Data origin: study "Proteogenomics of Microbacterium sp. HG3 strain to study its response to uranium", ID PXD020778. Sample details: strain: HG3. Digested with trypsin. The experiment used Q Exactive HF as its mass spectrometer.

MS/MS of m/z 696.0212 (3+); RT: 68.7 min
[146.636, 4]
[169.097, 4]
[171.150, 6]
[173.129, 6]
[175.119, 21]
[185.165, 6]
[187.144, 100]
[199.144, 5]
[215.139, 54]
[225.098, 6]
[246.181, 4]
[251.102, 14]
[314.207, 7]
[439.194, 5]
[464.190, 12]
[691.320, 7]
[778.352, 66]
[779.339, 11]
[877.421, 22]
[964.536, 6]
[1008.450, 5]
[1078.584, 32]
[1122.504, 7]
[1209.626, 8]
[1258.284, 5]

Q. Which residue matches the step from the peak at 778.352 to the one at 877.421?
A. Taking the difference yields 99.069, in agreement with valine (V), residue mass 99.068.

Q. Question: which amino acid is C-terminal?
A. Arginine (R).

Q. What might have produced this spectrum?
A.
* TLVVVSHDLNMVSNLC(+57.02)ER (confident, 99%)

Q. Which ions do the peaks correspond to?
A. VV-CO internal = 171.15 | y1 = 175.12 | a2 = 187.14 | VV internal = 199.14 | b2 = 215.14 | SH internal = 225.10 | b3 = 314.21 | VSHD internal = 439.19 | y3 = 464.19 | y5 = 691.32 | y6 = 778.35 | y13-NH3++ = 779.34 | y7 = 877.42 | b9 = 964.54 | y8 = 1008.45 | b10 = 1078.58 | y9 = 1122.50 | b11 = 1209.63

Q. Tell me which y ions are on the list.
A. y1, y3, y5, y6, y7, y8 and y9.

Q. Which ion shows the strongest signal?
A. mz=187.144; ion=a2; description=the first 2 residues (TL), charge 1+, minus CO

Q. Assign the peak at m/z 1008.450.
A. m/z 1008.450 = y8; the last 8 residues (MVSNLCER), charge 1+.